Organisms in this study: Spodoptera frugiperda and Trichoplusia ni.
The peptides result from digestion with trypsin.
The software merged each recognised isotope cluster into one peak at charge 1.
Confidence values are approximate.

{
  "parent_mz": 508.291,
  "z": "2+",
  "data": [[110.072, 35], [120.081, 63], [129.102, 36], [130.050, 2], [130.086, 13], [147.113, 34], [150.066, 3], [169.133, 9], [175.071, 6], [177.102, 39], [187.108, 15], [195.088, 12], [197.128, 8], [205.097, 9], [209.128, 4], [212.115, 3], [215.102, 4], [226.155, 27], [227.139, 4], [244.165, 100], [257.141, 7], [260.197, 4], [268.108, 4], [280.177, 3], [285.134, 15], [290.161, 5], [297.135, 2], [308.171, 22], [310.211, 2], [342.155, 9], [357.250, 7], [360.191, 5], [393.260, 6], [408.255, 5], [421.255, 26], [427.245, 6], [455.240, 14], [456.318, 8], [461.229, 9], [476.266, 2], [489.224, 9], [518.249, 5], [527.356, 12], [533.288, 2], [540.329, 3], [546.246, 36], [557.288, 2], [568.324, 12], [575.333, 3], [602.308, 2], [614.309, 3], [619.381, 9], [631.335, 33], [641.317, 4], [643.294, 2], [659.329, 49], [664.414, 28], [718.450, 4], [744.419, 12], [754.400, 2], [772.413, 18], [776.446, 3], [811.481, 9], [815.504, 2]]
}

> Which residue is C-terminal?
K, that is, lysine.

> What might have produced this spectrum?
GFFHGIIPK
Match confidence: 99%

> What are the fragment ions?
110.072 H immonium; 120.081 F immonium; 129.102 y1-18; 130.086 y1-17; 147.113 y1; 177.102 a2; 195.088 HG internal; 205.097 b2; 226.155 y2-18; 227.139 y2-17; 244.165 y2; 257.141 FH-28 internal; 285.134 FH internal; 308.171 HGI internal; 342.155 FHG internal; 357.250 y3; 421.255 HGII internal; 455.240 FHGI internal; 461.229 a4; 489.224 b4; 518.249 a5; 527.356 y5; 546.246 b5; 631.335 a6; 641.317 b6-18; 659.329 b6; 664.414 y6; 744.419 a7; 754.400 b7-18; 772.413 b7; 811.481 y7

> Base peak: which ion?
m/z 244.165 is due to y2, that is, the last 2 residues (PK), charge 1+.

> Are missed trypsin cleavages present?
Count: 0.

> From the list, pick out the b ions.
b2, b4, b5, b6 and b7.